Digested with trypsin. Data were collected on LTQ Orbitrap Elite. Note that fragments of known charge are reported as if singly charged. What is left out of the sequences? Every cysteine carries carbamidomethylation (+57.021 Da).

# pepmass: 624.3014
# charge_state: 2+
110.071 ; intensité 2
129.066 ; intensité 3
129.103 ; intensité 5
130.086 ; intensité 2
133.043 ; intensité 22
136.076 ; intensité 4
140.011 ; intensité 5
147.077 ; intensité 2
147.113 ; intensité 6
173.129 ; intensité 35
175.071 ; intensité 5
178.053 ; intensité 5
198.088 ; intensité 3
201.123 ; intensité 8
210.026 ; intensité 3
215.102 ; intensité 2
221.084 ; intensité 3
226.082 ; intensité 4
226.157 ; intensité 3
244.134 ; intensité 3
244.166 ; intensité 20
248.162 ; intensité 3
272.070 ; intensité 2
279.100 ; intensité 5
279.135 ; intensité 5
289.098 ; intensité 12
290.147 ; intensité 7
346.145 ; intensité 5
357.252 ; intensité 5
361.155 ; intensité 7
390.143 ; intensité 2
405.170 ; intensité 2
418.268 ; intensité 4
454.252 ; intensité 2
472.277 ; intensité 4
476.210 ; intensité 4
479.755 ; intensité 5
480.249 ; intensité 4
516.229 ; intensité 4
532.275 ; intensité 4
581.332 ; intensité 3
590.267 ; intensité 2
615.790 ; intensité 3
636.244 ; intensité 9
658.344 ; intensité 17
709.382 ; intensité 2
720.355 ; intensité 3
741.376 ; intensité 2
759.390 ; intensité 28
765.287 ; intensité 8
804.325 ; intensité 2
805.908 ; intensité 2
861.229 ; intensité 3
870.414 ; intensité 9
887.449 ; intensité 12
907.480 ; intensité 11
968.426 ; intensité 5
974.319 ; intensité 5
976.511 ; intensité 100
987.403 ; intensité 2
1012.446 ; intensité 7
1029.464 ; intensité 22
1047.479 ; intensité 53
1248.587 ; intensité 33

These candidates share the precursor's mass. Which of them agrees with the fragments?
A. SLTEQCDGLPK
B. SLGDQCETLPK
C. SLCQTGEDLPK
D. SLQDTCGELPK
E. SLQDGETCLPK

Which one? C, SLCQTGEDLPK.

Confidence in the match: almost certain, 99%
Assignments:
129.103  y1-H2O
130.086  y1-NH3
133.043  immonium C(cam)
147.113  y1
173.129  a2
201.123  b2
226.157  y2-H2O
244.166  y2
289.098  int. CQ
357.252  y3
361.155  b3
390.143  int. CQT
472.277  y4
590.267  b5
615.790  prec-NH3 2+
658.344  y6
741.376  y7-H2O
759.390  y7
870.414  y8-NH3
887.449  y8
987.403  b9-NH3
1029.464  y9-H2O
1047.479  y9